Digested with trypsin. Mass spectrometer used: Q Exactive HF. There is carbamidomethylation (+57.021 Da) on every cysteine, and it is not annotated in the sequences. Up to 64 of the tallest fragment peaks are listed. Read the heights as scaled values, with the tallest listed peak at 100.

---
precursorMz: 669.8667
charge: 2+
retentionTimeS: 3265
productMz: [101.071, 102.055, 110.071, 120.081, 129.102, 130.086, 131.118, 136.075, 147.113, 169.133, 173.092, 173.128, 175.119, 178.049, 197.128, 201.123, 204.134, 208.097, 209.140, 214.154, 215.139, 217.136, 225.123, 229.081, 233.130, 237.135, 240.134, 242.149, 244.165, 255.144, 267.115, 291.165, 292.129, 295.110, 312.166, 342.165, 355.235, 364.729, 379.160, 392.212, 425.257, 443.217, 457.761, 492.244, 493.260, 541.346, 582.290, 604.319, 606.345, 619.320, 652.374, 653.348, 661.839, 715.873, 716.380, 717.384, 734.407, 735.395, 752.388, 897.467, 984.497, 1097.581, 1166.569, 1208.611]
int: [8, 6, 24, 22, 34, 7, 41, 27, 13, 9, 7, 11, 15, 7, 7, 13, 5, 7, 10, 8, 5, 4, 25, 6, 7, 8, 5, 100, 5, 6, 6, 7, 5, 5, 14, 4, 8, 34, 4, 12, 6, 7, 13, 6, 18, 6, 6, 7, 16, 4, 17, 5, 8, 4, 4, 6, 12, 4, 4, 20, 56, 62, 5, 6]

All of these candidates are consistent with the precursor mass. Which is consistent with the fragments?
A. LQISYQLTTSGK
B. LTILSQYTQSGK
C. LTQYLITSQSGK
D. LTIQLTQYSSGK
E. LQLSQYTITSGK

LQISYQLTTSGK, choice A. The counts of b and y ions that match are 12 for A, 4 for B, 4 for C, 4 for D and 10 for E.

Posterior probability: 99%
Peak identities: 147.11 -> y1 +K, 204.13 -> y2 +G, 291.17 -> y3 +S, 392.21 -> y4 +T, 493.26 -> y5 +T, 606.35 -> y6 +L, 734.41 -> y7 +Q, 897.47 -> y8 +Y, 984.50 -> y9 +S, 1097.58 -> y10 +I, 242.15 -> b2 +LQ, 355.24 -> b3 +I, 129.10 -> y1-H2O, 130.09 -> y1-NH3, 1208.61 -> y11-NH3, 604.32 -> y11-H2O++, 225.12 -> b2-NH3, 214.15 -> a2, 173.13 -> internal-IS-CO, 197.13 -> internal-LT-H2O, 201.12 -> internal-IS, 215.14 -> internal-LT, 292.13 -> internal-YQ, 379.16 -> internal-SYQ, 492.24 -> internal-QISY, 101.07 -> immonium Q, 136.08 -> immonium Y